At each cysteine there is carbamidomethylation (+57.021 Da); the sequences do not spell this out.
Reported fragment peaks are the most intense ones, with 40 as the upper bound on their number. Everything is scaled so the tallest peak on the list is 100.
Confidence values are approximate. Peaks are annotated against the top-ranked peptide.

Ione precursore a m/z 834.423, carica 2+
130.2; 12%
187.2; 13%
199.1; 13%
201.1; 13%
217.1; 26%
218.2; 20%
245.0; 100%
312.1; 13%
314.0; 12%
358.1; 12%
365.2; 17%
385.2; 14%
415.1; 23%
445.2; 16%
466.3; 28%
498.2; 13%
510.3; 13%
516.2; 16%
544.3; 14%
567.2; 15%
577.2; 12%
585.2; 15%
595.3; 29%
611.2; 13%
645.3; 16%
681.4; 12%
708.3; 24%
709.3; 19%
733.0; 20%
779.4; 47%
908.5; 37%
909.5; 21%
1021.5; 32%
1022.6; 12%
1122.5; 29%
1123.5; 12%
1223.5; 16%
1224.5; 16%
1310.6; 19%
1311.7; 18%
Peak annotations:
y(2)-NH3	201.1
a(2)	217.1
b(2)	245.0
b(3)	358.1
y(3)	365.2
b(4)	445.2
y(4)	466.3
y(5)-H2O	577.2
y(5)	595.3
y(6)	708.3
y(7)	779.4
y(8)	908.5
y(8) isotope	909.5
y(9)	1021.5
y(9) isotope	1022.6
y(10)	1122.5
y(10) isotope	1123.5
y(11)	1223.5
y(12)	1310.6
y(12) isotope	1311.7
Best match: N(+0.98)EISTTLEAIETFAK
Certainty: firm
Elemental formula: C73H118N16O28 | Theoretical neutral mass: 1666.8301 Da | Share of listed intensity explained: 63% | Cleavages seen: 11 of 14 | Protein: Glucose-6-phosphate isomerase (pgi, Q10XI2) | Location: 85-99 | Protein's organism: Trichodesmium erythraeum | Observed mass: 1666.831 Da | Residues whose order the peaks leave open: N1-E2, F13-K15

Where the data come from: The sample analysed here came from Trichodesmium erythraeum IMS101. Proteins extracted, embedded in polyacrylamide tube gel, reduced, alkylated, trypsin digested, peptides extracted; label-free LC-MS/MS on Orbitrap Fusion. Conditions of this sample: strain: IMS101. Enzymatic digestion was performed using trypsin. The data come from Orbitrap Fusion. Fragment m/z values are accurate only to about 0.5.